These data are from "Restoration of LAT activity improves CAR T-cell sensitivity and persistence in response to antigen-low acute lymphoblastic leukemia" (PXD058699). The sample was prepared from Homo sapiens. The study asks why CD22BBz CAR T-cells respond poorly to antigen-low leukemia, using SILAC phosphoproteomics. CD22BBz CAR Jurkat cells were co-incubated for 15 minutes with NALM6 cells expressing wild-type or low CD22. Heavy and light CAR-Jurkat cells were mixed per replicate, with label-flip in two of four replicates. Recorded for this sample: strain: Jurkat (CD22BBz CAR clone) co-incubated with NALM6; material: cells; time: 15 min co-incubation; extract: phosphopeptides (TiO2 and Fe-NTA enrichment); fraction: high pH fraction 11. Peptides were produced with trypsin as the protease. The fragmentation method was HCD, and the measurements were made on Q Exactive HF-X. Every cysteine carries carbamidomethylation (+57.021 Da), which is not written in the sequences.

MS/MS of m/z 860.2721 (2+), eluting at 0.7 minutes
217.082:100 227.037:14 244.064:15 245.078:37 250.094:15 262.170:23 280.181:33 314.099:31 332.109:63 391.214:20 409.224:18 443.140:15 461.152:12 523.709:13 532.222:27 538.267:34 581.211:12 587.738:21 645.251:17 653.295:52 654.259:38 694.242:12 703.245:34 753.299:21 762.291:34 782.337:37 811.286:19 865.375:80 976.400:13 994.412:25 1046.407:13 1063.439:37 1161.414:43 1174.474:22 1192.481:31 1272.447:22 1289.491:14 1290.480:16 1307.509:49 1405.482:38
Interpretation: SEDES[+79.9663]ET[+79.9663]EDEEEK[+4.0251]
Estimated probability: 99%
Mods: phosphorylation on S5, phosphorylation on T7 and a SILAC label on K13
Formula: C59H88[2H]4N14O41P2
Monoisotopic mass: 1718.5271 Da
Share of listed intensity explained: 62%
Neutral mass: 1718.530 Da
Residues whose order the peaks leave open: S1-E2, S5-T7, E12-K13
Matched peaks:
b2: 217.082
internal ED: 245.078
y2-18: 262.170
y2: 280.181
b3-18: 314.099
b3: 332.109
y3-18: 391.214
y3: 409.224
b4-18: 443.140
b4: 461.152
y4: 538.267
y9-98^2: 581.211
y5: 653.295
y11-98^2: 703.245
y6: 782.337
precursor-98^2: 811.286
y7-98: 865.375
y8-98: 994.412
y9-98: 1161.414
y11-98: 1405.482